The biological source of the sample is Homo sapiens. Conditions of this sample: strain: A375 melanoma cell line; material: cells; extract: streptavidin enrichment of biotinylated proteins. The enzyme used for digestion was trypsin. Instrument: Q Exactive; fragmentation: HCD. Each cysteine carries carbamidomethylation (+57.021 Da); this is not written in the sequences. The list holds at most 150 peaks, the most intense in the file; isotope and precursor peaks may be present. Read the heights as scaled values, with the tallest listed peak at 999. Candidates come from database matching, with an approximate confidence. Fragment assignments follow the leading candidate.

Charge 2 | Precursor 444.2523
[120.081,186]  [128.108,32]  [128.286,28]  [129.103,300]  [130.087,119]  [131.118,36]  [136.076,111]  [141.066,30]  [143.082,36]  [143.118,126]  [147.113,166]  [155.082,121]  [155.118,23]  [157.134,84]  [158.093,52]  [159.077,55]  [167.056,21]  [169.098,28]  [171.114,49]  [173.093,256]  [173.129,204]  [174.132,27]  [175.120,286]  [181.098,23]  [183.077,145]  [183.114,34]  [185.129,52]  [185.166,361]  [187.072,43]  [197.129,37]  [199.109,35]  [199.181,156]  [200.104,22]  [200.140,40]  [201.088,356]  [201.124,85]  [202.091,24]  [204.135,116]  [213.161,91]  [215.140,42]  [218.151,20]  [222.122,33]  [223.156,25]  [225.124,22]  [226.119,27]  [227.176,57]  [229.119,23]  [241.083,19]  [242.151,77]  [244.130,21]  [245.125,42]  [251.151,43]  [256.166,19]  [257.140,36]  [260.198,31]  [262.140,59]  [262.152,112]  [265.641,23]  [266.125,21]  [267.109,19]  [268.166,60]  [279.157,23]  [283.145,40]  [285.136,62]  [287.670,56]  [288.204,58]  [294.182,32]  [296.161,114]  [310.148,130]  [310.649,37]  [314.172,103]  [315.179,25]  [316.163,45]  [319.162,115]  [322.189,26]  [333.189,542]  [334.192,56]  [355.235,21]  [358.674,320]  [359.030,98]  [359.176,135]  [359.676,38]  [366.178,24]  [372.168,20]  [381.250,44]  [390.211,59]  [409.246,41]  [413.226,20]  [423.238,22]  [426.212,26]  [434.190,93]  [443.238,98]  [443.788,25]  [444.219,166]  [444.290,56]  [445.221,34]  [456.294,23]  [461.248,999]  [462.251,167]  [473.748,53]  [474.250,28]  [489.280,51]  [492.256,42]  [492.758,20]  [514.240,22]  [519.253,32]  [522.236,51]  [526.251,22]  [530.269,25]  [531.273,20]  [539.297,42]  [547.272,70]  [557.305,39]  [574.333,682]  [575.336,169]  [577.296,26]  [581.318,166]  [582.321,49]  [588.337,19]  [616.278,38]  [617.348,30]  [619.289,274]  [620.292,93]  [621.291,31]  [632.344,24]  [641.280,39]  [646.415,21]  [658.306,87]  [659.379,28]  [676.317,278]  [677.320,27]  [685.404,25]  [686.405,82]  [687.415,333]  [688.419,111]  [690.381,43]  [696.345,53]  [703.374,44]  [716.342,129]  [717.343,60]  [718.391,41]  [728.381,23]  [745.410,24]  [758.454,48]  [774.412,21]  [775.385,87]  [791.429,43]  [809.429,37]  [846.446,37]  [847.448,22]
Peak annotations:
m/z 175.120: y1+ +R
m/z 262.152: y2+ +S
m/z 333.189: y3+ +A
m/z 461.248: y4+ +Q
m/z 574.333: y5+ +L
m/z 287.670: y5++
m/z 687.415: y6+ +L
m/z 758.454: y7+ +A
m/z 201.088: b2+ +EA
m/z 314.172: b3+ +L
m/z 158.093: y1-NH3+
m/z 245.125: y2-NH3+
m/z 315.179: y3-H2O+
m/z 316.163: y3-NH3+
m/z 443.238: y4-H2O+
m/z 222.122: y4-H2O++
m/z 557.305: y5-NH3+
m/z 279.157: y5-NH3++
m/z 183.077: b2-H2O+
m/z 296.161: b3-H2O+
m/z 409.246: b4-H2O+
m/z 173.093: a2+
m/z 141.066: int AS-H2O
m/z 157.134: int AL-CO
m/z 159.077: int AS
m/z 185.129: int AL
m/z 199.181: int LL-CO
m/z 200.104: int QA
m/z 227.176: int LL
m/z 242.151: int LQ
m/z 355.235: int LLQ
m/z 202.091: b2+ isotope
m/z 334.192: y3+ isotope
m/z 462.251: y4+ isotope
m/z 575.336: y5+ isotope
m/z 688.419: y6+ isotope
Suggested sequence: EALLQASR
Confidence in the match: confident, 99%
Alternatives: none found
Formula: C37H66N12O13
Calculated mass: 886.4872 Da
Matched intensity: 43%
Bond coverage: 7 of 7
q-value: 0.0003
Protein: Moesin (MSN, P26038)
Organism: Homo sapiens
Observed mass: 886.490 Da
Residues the ladder does not order: none